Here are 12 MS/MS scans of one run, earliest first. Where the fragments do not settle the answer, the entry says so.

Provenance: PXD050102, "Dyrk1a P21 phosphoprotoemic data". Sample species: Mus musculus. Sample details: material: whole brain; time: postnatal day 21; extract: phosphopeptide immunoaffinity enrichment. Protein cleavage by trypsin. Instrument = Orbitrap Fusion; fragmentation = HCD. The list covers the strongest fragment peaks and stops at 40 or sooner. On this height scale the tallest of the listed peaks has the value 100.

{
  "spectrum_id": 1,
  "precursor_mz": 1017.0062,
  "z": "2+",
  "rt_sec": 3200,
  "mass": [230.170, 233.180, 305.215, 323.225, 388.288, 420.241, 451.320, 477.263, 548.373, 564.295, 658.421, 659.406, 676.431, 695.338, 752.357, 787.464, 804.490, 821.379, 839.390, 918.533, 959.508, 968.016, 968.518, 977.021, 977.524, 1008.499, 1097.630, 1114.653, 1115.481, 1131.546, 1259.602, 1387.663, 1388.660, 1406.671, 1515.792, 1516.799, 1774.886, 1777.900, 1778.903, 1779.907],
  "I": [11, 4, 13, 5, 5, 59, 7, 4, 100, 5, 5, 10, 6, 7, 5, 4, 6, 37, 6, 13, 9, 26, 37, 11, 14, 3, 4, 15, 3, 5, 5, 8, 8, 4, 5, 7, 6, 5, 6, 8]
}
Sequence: (+304.21)-N(+0.98)GS(+79.97)MGSPVNQQPK(+304.21)
Estimated probability: 0.90
Peaks accounted for: whole tag (305.215), b1+ (420.241), y1+ (451.320), b2+ (477.263), y2+ (548.373), y3-H2O+ (658.421), y3-NH3+ (659.406), y3+ (676.431), y4-NH3+ (787.464), y4+ (804.490), b6-H3PO4+ (821.379), y5+ (918.533), prec-H3PO4++ (968.016), prec-H3PO4++ isotope (968.518), prec-NH3++ (1008.499), y7-NH3+ (1097.630), y7+ (1114.653), b8+ (1115.481), b9-H3PO4+ (1131.546), b10-H3PO4+ (1259.602), b11-H3PO4+ (1387.663), b11-H3PO4+ isotope (1388.660), y12-H3PO4+ (1515.792), y12-H3PO4+ isotope (1516.799)

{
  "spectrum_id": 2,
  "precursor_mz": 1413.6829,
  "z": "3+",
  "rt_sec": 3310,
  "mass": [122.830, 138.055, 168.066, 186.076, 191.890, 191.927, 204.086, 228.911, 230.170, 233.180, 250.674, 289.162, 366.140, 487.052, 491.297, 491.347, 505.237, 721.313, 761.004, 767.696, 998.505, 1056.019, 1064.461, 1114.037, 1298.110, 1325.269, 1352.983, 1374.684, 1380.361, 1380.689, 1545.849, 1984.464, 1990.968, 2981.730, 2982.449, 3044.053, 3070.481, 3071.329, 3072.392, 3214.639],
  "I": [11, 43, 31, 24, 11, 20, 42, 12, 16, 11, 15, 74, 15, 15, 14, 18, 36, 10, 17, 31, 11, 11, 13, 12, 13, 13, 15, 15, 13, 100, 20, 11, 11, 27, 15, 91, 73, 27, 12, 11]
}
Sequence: (+304.21)-TK(+304.21)EYVSNDAT(+79.97)QSDDEEK(+304.21)LQSQQTDTDGGR at M+1
Estimated probability: 0.45
Alternative assignments: (+304.21)-TK(+304.21)EYVSNDATQS(+79.97)DDEEK(+304.21)LQSQQTDTDGGR at M+1 0.40
Peaks accounted for, assuming the first: y3+ (289.162), y5+ (505.237), y7+ (721.313), y15++ (998.505), y16++ (1056.019), y10+ (1064.461), y21-H3PO4++ (1298.110), prec-H3PO4+++ (1380.689), b8+ (1545.849)

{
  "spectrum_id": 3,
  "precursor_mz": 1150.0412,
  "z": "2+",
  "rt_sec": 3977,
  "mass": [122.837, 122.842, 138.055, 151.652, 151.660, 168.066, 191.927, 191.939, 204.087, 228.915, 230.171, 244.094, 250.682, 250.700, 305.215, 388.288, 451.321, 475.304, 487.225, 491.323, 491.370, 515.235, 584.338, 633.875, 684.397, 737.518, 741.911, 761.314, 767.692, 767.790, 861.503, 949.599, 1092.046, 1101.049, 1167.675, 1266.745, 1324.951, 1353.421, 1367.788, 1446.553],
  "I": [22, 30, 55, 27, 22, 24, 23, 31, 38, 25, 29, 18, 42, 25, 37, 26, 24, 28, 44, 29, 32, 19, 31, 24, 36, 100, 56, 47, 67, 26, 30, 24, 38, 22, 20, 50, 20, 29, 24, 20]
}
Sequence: (+304.21)-K(+304.21)PDSMVTN(+0.98)S(+79.97)STENEA
Estimated probability: 0.35
Alternative assignments: (+304.21)-K(+304.21)PDSMVTNS(+79.97)STENEA at M+1 0.15; (+304.21)-K(+304.21)PDSMVTNSS(+79.97)TENEA at M+1 0.15; (+304.21)-K(+304.21)PDSMVTNSST(+79.97)ENEA at M+1 0.10
Peaks accounted for, assuming the first: whole tag (305.215), b7++ (684.397), b1+ (737.518), b8++ (741.911), b3+ (949.599), prec-H3PO4++ (1101.049), b5+ (1167.675), b6+ (1266.745), b7+ (1367.788)

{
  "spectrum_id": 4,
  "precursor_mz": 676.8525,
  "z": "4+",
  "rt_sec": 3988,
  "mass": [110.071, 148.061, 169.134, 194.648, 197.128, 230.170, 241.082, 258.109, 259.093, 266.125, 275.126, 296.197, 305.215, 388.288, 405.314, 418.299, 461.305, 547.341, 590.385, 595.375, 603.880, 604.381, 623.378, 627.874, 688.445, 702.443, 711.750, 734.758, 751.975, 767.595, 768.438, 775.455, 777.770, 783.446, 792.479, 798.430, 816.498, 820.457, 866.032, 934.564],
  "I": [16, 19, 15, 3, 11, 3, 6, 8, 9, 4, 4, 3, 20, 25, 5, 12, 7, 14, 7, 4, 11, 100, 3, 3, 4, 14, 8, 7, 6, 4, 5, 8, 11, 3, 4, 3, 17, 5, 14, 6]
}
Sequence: (+304.21)-LEEVK(+304.21)PVVEVHHQS(+79.97)EQE
Estimated probability: 0.99
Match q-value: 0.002 | Termini: one end was not made by the enzyme
Peaks accounted for: imm. H (110.071), y1+ (148.061), int(PV-CO) (169.134), int(PV) (197.128), y2-H2O+ (258.109), y2-NH3+ (259.093), int(HQ) (266.125), int(HH) (275.126), int(PVV) (296.197), whole tag (305.215), b1+ (418.299), b2+ (547.341), b5-H2O++ (595.375), b5++ (604.381), b11+++ (623.378), b7++ (702.443), b13+++ (711.750), b8++ (751.975), b4+ (775.455), b9++ (816.498), b10++ (866.032), b11++ (934.564)

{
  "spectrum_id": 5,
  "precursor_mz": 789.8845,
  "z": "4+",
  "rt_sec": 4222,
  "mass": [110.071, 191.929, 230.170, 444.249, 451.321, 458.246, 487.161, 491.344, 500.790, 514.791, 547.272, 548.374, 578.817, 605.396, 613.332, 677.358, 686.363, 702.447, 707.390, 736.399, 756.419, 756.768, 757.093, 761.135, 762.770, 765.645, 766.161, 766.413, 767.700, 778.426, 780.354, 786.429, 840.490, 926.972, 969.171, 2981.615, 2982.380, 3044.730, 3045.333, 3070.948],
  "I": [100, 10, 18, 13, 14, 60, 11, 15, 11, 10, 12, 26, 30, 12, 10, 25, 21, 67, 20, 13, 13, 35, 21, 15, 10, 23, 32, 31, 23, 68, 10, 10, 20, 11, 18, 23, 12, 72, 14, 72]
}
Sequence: (+304.21)-SESVAHLQS(+79.97)QPSLNSIHSS(+79.97)PGPK(+304.21) at M+1
Estimated probability: 0.55
Alternative assignments: (+304.21)-SESVAHLQS(+79.97)QPSLNSIHS(+79.97)SPGPK(+304.21) at M+1 0.15; (+304.21)-SESVAHLQSQPSLN(+0.98)S(+79.97)IHS(+79.97)SPGPK(+304.21) 0.15; (+304.21)-SESVAHLQSQPS(+79.97)LNSIHSS(+79.97)PGPK(+304.21) at M+1 0.05
Peaks accounted for, assuming the first: imm. H (110.071), y1+ (451.321), b6++ (458.246), b7++ (514.791), y7++ (547.272), y2+ (548.374), b8++ (578.817), y3+ (605.396), b9-H3PO4++ (613.332), b10-H3PO4++ (677.358), y4+ (702.447), b4+ (707.390), b5+ (778.426)

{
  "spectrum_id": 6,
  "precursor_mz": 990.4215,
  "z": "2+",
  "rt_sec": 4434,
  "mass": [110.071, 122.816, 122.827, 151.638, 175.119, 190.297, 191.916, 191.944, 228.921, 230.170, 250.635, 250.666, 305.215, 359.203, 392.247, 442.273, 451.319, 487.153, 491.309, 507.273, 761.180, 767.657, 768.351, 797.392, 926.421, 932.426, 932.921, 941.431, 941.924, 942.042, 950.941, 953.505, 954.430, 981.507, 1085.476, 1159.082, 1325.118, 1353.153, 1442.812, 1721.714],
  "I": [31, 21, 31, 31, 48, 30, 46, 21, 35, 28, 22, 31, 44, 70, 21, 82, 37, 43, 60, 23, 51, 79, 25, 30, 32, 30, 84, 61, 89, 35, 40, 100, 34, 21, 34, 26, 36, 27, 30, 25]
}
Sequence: (+304.21)-SDTC(+57.02)WMPGQSS(+79.97)PSR
Estimated probability: 0.85
Alternative assignments: (+304.21)-SDTC(+57.02)WMPGQS(+79.97)SPSR 0.10
Termini: one end was not made by the enzyme
Peaks accounted for, assuming the first: y1+ (175.119), whole tag (305.215), y3+ (359.203), b1+ (392.247), b2+ (507.273), b4+ (768.351), y8-H3PO4+ (797.392), prec-H3PO4++ (941.431), b5+ (954.430), b6+ (1085.476)

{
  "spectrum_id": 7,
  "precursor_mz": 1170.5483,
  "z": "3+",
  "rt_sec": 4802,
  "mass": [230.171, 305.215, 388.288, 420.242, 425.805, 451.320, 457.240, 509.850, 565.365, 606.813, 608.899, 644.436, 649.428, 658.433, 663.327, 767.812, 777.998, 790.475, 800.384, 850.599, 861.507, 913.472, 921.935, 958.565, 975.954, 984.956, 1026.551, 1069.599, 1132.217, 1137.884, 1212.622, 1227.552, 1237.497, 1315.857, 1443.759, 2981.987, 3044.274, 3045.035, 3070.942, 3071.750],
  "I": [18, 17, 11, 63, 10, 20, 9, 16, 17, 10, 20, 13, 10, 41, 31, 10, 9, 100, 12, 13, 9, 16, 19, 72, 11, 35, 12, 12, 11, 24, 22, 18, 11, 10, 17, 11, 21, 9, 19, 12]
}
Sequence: (+304.21)-N(+0.98)GADHLLADAYS(+79.97)GHDGSPEMQPAPQNK(+304.21)
Estimated probability: 0.90
Peaks accounted for: whole tag (305.215), b1+ (420.242), y1+ (451.320), b6++ (457.240), y2+ (565.365), b9++ (606.813), b4+ (663.327), y4+ (790.475), b5+ (800.384), y5+ (861.507), b6+ (913.472), y6+ (958.565), b17-H3PO4++ (984.956), b7+ (1026.551), y7-NH3+ (1069.599), prec-H3PO4+++ (1137.884), b9+ (1212.622), b21-H3PO4++ (1227.552), y10+ (1443.759)

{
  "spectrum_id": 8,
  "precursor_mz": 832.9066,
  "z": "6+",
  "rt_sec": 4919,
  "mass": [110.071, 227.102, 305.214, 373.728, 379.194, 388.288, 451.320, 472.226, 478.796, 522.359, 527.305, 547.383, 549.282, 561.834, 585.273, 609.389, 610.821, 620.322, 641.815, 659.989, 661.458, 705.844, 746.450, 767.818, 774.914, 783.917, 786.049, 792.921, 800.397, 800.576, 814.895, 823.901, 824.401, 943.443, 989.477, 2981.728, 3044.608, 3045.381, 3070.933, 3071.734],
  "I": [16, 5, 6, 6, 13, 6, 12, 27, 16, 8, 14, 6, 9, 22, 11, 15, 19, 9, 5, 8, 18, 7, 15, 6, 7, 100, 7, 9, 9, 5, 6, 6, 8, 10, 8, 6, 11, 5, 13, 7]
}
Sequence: (+304.21)-EDAHADPEIQPMK(+304.21)EDDGT(+79.97)FGEYS(+79.97)DAEDHK(+304.21)PLK(+304.21) at M+1
Estimated probability: 0.45
Alternative assignments: (+304.21)-EDAHADPEIQPMK(+304.21)EDDGTFGEY(+79.97)S(+79.97)DAEDHK(+304.21)PLK(+304.21) at M+1 0.30; (+304.21)-EDAHADPEIQPMK(+304.21)EDDGT(+79.97)FGEY(+79.97)SDAEDHK(+304.21)PLK(+304.21) at M+1 0.15
Peaks accounted for, assuming the first: imm. H (110.071), whole tag (305.214), b4++ (379.194), y1+ (451.320), b6++ (472.226), y4++ (547.383), b2+ (549.282), b8++ (585.273), b3+ (620.322), b9++ (641.815), y3+ (661.458), b10++ (705.844), b6+ (943.443)

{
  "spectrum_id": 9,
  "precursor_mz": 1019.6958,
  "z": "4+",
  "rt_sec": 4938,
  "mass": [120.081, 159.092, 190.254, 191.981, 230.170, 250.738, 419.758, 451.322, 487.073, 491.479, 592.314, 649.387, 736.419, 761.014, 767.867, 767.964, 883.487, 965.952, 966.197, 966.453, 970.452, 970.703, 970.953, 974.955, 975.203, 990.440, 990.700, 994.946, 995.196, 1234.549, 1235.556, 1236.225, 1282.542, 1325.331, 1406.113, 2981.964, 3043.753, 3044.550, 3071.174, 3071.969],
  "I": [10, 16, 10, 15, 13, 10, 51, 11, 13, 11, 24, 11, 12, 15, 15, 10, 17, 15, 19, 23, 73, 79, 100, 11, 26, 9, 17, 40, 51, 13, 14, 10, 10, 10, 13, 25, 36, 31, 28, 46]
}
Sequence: (+304.21)-STGVSFWTQDS(+79.97)DENEQERQS(+79.97)DTEDGSSK(+304.21)R at M+2
Estimated probability: 0.15
Alternative assignments: (+304.21)-STGVSFWT(+79.97)QDS(+79.97)DENEQERQSDTEDGSSK(+304.21)R at M+2 0.15; (+304.21)-STGVSFWT(+79.97)QDSDENEQERQS(+79.97)DTEDGSSK(+304.21)R at M+2 0.15; (+304.21)-STGVSFWTQDSDENEQERQS(+79.97)DT(+79.97)EDGSSK(+304.21)R at M+2 0.05
Peaks accounted for, assuming the first: imm. F (120.081), imm. W (159.092), y5++ (419.758), y8++ (592.314), b4+ (649.387), b5+ (736.419), b6+ (883.487)

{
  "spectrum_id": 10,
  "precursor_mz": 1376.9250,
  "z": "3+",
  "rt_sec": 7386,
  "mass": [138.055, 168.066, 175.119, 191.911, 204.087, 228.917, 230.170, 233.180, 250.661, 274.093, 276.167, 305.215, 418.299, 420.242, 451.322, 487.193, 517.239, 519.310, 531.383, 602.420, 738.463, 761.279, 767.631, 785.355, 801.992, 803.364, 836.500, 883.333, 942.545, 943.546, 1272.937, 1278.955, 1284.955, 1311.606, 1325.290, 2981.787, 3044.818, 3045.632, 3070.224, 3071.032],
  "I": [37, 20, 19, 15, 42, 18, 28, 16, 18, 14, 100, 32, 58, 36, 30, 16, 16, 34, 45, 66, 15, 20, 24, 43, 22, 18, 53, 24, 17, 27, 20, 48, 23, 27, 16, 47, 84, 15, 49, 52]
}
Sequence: (+304.21)-LLAPEDVK(+304.21)QS(+79.97)PDEFC(+57.02)HS(+79.97)DFEDASQGS(+79.97)DTR
Estimated probability: 0.65
Alternative assignments: (+304.21)-LLAPEDVK(+304.21)QS(+79.97)PDEFC(+57.02)HSDFEDAS(+79.97)QGS(+79.97)DTR 0.20
Peaks accounted for, assuming the first: y1+ (175.119), y2+ (276.167), whole tag (305.215), b1+ (418.299), y5-H3PO4+ (517.239), b2+ (531.383), b3+ (602.420), b9++ (801.992), y8-H3PO4+ (803.364), b10-H3PO4++ (836.500), y8-H2O+ (883.333), b12-H3PO4++ (942.545), b6+ (943.546)

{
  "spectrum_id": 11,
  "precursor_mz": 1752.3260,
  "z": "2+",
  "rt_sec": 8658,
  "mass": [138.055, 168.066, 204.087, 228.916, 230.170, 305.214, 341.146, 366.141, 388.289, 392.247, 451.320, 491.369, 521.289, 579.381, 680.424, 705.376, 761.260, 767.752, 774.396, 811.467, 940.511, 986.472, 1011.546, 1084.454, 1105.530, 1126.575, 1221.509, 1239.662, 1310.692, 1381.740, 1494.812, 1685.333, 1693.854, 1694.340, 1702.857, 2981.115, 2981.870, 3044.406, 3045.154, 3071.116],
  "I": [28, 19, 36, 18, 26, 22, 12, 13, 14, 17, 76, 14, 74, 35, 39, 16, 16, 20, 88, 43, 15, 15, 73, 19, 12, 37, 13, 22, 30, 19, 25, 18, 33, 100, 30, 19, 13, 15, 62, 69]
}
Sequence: (+304.21)-SEPSS(+79.97)PDHGSSAIEQDLAALDAEMTQK(+304.21) at M+1
Estimated probability: 0.85
Alternative assignments: (+304.21)-SEPSS(+79.97)PDHGSSAIEQ(+0.98)DLAALDAEMTQK(+304.21) 0.10
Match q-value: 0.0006
Peaks accounted for, assuming the first: whole tag (305.214), b1+ (392.247), y1+ (451.320), b2+ (521.289), y2+ (579.381), y3+ (680.424), b4+ (705.376), b5-H3PO4+ (774.396), y4+ (811.467), y5+ (940.511), b7-H3PO4+ (986.472), y6+ (1011.546), b7+ (1084.454), y7+ (1126.575), b8+ (1221.509), y8+ (1239.662), y9+ (1310.692), y10+ (1381.740), y11+ (1494.812), prec-H3PO4++ (1702.857)

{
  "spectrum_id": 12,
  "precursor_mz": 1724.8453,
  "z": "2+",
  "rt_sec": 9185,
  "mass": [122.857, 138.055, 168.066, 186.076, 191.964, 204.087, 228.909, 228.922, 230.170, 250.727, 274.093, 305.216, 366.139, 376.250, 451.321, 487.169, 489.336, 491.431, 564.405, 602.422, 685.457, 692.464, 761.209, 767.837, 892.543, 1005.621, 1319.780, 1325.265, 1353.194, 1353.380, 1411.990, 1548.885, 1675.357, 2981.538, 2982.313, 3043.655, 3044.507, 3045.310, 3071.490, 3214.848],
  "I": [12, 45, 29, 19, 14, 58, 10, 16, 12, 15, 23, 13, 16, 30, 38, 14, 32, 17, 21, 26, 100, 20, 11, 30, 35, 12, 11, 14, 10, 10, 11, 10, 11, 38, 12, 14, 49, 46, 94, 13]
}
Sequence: (+304.21)-ALLT(+79.97)PQDEEC(+57.02)ADGDTEVDVIAEQLK(+304.21) at M+1
Estimated probability: 0.85
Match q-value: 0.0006
Peaks accounted for: whole tag (305.216), b1+ (376.250), y1+ (451.321), b2+ (489.336), y2+ (564.405), b3+ (602.422), b4-H3PO4+ (685.457), y3+ (692.464), y5+ (892.543), y6+ (1005.621), y11+ (1548.885), prec-H3PO4++ (1675.357)